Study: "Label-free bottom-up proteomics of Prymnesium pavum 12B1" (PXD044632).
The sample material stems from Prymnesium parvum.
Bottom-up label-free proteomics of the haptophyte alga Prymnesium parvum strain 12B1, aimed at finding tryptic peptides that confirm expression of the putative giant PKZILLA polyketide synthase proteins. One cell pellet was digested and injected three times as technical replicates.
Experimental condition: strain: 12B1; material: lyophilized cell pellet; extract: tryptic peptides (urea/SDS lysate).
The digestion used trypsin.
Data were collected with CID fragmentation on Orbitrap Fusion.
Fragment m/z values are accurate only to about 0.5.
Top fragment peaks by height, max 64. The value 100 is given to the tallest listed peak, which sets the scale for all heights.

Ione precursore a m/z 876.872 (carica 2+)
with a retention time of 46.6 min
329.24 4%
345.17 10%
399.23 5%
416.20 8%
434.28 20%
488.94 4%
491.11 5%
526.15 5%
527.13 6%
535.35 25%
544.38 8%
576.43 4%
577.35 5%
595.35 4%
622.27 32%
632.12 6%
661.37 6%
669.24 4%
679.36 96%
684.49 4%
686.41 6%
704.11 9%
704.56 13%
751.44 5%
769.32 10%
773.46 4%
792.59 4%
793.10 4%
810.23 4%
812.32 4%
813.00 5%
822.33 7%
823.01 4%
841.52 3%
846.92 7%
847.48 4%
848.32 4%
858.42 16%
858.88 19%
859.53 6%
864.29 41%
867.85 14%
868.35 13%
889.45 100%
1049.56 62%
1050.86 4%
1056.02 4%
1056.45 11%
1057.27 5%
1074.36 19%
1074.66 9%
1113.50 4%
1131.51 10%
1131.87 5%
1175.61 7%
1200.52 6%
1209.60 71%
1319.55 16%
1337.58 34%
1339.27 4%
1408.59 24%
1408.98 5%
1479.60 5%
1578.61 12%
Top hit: SQEAQC[Carbamidomethyl]C[Carbamidomethyl]PLGSTC[Carbamidomethyl]VR
Chance of being right: 99%
Other possibilities: none
Chemical formula: C67H113N23O26S3
Theoretical neutral mass: 1751.7389 Da
Matched intensity: 77%
Backbone bonds with an ion: 12 of 14
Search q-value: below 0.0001
Source protein: Uncharacterized protein (AB1Y20_006305, A0AB34J4A6)
Position in protein: 64-78
Protein's organism: Prymnesium parvum
Fragment assignments: 345.17 b3; 399.23 b4-NH3; 416.20 b4; 434.28 y3; 526.15 b5-H2O; 527.13 b5-NH3; 535.35 y4; 544.38 b5; 622.27 y5; 661.37 y6-H2O; 669.24 y11²⁺; 679.36 y6; 686.41 b6-H2O; 769.32 y13²⁺; 864.29 b7; 867.85 precursor-H2O²⁺; 889.45 y8; 1049.56 y9; 1056.45 b9-H2O; 1057.27 b9-H2O M+1; 1074.36 b9; 1113.50 b10-H2O; 1131.51 b10; 1200.52 b11-H2O; 1209.60 y10; 1319.55 b12; 1337.58 y11; 1408.59 y12; 1479.60 b13; 1578.61 b14